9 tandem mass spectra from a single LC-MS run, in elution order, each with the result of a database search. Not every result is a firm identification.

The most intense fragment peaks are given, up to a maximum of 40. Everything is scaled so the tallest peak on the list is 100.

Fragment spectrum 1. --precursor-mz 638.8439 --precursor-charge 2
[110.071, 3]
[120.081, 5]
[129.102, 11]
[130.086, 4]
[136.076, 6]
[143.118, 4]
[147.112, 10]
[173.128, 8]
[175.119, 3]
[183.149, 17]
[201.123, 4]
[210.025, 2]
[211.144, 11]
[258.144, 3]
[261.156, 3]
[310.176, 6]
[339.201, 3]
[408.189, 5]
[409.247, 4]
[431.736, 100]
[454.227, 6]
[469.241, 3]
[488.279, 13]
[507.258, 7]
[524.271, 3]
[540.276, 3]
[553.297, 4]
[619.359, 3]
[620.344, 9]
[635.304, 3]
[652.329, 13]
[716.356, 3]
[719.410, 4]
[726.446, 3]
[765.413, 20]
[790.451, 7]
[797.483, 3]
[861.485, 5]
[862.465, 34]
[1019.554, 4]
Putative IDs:
#1 SGLGTAAVIVM(ox)NK, probability 90%
Peak identities: y1 147.112; y2 261.156; y3 408.189; y4 507.258; y5 620.344; y6 719.410; y7 790.451; y8 861.485; y10 1019.554; b3 258.144; y1-H2O 129.102; y1-NH3 130.086; y7-CH4SO 726.446; y8-CH4SO 797.483; b6-H2O 469.241; b7-H2O 540.276

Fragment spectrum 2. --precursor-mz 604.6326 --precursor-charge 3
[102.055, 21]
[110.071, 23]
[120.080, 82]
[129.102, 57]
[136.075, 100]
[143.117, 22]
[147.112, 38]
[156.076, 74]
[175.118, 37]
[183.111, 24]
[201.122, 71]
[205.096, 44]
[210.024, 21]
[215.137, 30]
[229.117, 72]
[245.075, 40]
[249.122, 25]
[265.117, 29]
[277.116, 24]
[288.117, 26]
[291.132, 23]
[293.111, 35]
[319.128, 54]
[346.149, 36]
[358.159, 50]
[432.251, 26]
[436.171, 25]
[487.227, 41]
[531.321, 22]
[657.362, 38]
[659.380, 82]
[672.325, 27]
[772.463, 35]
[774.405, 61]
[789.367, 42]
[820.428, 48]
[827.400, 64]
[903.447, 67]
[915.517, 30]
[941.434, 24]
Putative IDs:
#1 IDELSAELNPDKPYAH, probability 90%
Peak identities: y1 156.076; y4 487.227; y7 827.400; y8 941.434; b2 229.117; b3 358.159; a2 201.122; int(SAE) 288.117; imm E 102.055; imm H 110.071; imm Y 136.075

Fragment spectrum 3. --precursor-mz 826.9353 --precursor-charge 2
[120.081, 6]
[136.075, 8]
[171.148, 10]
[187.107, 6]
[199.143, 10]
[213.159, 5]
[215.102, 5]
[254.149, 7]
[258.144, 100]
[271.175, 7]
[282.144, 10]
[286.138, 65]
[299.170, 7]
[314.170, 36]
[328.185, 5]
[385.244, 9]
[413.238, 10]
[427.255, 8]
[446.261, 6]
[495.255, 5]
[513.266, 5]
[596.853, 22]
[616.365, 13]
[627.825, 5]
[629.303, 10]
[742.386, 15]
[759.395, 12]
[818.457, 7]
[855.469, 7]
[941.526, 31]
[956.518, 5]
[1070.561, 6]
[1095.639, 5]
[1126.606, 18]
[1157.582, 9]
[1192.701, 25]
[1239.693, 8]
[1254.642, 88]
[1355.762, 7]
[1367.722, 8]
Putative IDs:
#1 D(cam)LLPSNTIIYGYAR, probability 40%
#2 (cam)-DLLPSNTIIYGYAR, probability 35%
#3 something unlisted, probability 25%
Same sequence; the site is what is uncertain.
Peak identities under the best match: y5 629.303; y6 742.386; y7 855.469; y8 956.518; y9 1070.561; y10 1157.582; y11 1254.642; y11++ 627.825; y12 1367.722; b2 286.138; a2 258.144; int(PSNTI) 513.266; imm Y 136.075

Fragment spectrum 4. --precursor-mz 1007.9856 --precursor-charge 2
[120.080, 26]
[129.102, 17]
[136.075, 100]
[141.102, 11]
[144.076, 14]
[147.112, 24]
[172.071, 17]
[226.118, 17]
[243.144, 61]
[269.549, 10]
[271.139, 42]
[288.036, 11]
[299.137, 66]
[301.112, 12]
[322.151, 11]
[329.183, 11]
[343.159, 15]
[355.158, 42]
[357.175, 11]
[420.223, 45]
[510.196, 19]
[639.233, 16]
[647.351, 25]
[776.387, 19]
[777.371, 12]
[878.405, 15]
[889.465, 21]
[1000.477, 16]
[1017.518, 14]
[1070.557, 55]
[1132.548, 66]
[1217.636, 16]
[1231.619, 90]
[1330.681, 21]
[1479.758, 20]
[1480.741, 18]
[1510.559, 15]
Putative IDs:
#1 YYGGNEVVDQLENLC(cam)IK picked at isotope +1, probability 99%
Peak identities: y1 147.112; y3 420.223; y5 647.351; y6 776.387; y7 889.465; y8 1017.518; y9 1132.548; y10 1231.619; y11 1330.681; y1-H2O 129.102; a2 299.137; int(GN-CO) 144.076; int(GN) 172.071; int(GNE) 301.112; int(NEV) 343.159; imm Y 136.075

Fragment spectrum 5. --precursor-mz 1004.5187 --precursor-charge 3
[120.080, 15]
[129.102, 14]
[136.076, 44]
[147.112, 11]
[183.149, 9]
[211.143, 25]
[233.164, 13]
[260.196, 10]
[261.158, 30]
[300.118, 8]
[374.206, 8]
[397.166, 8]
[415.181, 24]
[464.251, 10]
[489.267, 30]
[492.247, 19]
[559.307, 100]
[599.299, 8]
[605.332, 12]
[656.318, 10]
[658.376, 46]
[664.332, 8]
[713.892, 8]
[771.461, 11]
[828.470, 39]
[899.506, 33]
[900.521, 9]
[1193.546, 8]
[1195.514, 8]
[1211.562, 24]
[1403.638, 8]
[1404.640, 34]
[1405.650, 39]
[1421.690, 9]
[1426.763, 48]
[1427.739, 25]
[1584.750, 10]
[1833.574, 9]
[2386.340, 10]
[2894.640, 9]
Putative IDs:
#1 QPSPVITETEEPLYPTSELAGIVPSDLK picked at isotope +1, probability 90%
Peak identities: y1 147.112; y2 260.196; y5 559.307; y6 658.376; y7 771.461; y8 828.470; y9 899.506; y14 1426.763; y14++ 713.892; b11 1211.562; b13 1421.690; b14 1584.750; y1-H2O 129.102; b5-NH3 492.247; b6-NH3 605.332; b11-H2O 1193.546; int(PL-CO) 183.149; int(PL) 211.143; int(PSD) 300.118; int(PLY) 374.206; int(PTSE) 415.181; int(PTSELA) 599.299; imm Y 136.076

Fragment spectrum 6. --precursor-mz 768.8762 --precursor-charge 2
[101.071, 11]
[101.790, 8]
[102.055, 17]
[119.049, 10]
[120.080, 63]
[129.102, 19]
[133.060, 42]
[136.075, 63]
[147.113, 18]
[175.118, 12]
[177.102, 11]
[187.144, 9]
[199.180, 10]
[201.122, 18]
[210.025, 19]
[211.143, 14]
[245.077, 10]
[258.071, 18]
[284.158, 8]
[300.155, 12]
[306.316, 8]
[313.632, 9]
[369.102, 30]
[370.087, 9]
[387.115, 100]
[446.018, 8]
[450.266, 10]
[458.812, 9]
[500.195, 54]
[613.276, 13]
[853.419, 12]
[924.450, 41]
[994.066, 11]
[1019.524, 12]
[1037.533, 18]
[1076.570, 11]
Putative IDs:
#1 (fo)-NDEILATETDLFK, probability 80%
#2 something unlisted, probability 20%
Peak identities: y1 147.113; y7 853.419; y8 924.450; y9 1037.533; b2 258.071; b3 387.115; b4 500.195; b5 613.276; y1-H2O 129.102; y9-H2O 1019.524; b3-H2O 369.102; b3-NH3 370.087; int(DE) 245.077; imm E 102.055; imm F 120.080

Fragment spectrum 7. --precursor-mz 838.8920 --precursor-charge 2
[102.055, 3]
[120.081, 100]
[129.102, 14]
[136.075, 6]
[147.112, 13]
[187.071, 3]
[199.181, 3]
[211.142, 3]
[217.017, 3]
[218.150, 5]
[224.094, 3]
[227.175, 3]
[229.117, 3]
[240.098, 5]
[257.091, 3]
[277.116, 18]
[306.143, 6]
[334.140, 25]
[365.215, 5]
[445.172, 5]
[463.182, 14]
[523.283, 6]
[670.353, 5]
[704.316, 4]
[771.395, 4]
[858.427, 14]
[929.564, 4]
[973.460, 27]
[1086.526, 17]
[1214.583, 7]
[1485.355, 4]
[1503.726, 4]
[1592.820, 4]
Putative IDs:
#1 (fo)-SAFEQLDSTFGTFAK, probability 70%
#2 S(fo)AFEQLDSTFGTFAK, probability 20%
#3 something unlisted, probability 10%
Same sequence; the site is what is uncertain.
Peak identities under the best match: y1 147.112; y2 218.150; y3 365.215; y5 523.283; y6 670.353; y7 771.395; y8 858.427; y9 973.460; y10 1086.526; y11 1214.583; b2 187.071; b3 334.140; b4 463.182; b6 704.316; y1-H2O 129.102; b4-H2O 445.172; a3 306.143; int(LD) 229.117; int(FE) 277.116; imm E 102.055; imm F 120.081

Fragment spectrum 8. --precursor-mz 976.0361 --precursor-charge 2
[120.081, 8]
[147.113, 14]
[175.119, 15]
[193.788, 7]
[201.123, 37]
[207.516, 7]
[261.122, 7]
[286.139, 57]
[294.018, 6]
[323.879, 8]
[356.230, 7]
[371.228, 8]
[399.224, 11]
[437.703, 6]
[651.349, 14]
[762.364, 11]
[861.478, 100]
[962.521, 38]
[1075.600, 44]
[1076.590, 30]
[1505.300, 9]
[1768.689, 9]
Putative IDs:
#1 GIDIFDTLLTPINYQVK picked at isotope +1, probability 99%
Peak identities: y1 147.113; y5 651.349; y7 861.478; y8 962.521; y9 1075.600; b3 286.139; b4 399.224; b7 762.364; y3-H2O 356.230; a4 371.228; imm F 120.081

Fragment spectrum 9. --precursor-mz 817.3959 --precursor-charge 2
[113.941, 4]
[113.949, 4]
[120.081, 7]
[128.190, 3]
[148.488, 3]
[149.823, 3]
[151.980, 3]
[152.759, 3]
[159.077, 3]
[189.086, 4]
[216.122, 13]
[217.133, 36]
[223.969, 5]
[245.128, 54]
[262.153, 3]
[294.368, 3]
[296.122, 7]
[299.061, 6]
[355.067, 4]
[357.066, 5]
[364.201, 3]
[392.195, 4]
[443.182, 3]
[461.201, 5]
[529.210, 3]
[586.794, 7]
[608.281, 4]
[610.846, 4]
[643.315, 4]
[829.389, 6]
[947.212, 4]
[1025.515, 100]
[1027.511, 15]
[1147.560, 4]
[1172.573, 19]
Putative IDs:
#1 DTPFFPVWSSFFR picked at isotope +1, probability 75%
#2 something unlisted, probability 25%
Peak identities: y5 643.315; y6 829.389; y8 1025.515; y9 1172.573; y9++ 586.794; b4 461.201; b3-H2O 296.122; a2 189.086; int(PF-CO) 217.133; int(PF) 245.128; int(PFF) 392.195; imm F 120.081

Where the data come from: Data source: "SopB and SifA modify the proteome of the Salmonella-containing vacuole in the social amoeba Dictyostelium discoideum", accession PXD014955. Species listed for the study: Dictyostelium discoideum and Salmonella enterica subsp. enterica serovar Typhimurium str. 14028S. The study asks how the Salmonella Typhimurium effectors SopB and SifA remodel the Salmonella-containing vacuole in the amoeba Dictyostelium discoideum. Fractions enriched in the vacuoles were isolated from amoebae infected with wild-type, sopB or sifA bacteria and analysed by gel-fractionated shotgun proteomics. The sample: fraction: gel slice 5. The proteins had been digested by trypsin. MS instrument: Q Exactive | fragmentation: HCD.